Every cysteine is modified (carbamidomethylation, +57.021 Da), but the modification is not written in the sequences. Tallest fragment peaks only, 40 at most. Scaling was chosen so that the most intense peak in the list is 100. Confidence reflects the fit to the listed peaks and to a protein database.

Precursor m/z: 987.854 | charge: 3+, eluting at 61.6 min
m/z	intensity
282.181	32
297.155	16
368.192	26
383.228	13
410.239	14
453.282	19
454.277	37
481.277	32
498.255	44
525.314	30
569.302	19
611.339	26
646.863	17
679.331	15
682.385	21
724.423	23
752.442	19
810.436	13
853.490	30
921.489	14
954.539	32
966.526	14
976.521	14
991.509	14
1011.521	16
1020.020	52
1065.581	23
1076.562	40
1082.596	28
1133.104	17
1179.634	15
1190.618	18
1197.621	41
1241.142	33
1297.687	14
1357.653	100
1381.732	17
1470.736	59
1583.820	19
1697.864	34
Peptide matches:
1) GAAPALTDILGGQVNLLCDQTTNLAGHLK - firm, 99%
Mods: only the fixed ones
Molecular formula: C127H213N37O42S
Monoisotopic mass: 2960.5390 Da
Bond coverage: 20 of 28
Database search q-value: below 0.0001
Taxon: Cupriavidus necator
Measured neutral mass: 2960.540 Da
Residues whose order the peaks leave open: G1-A3, G12-V14, N23-L24, G26-K29
Annotated peaks:
282.18 internal-PAL
297.16 b4
368.19 b5
383.23 internal-PALT
453.28 a6
454.28 y4
481.28 b6
498.26 internal-PALTD
525.31 y5
611.34 internal-PALTDI
679.33 y12^2
752.44 y7
810.44 b9
853.49 y8
921.49 y26^3
954.54 y9
991.51 y18^2
1020.02 y19^2
1076.56 y20^2
1082.60 y10
1133.10 y21^2
1190.62 y22^2
1197.62 y11
1241.14 y23^2
1297.69 y24^2
1357.65 y12
1381.73 y26^2
1470.74 y13
1583.82 y14
1697.86 y15

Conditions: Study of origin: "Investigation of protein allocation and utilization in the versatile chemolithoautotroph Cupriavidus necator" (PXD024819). Origin (species): Cupriavidus necator H16. Proteolysis: trypsin. The instrument in this experiment was Q Exactive HF; ions were fragmented by HCD.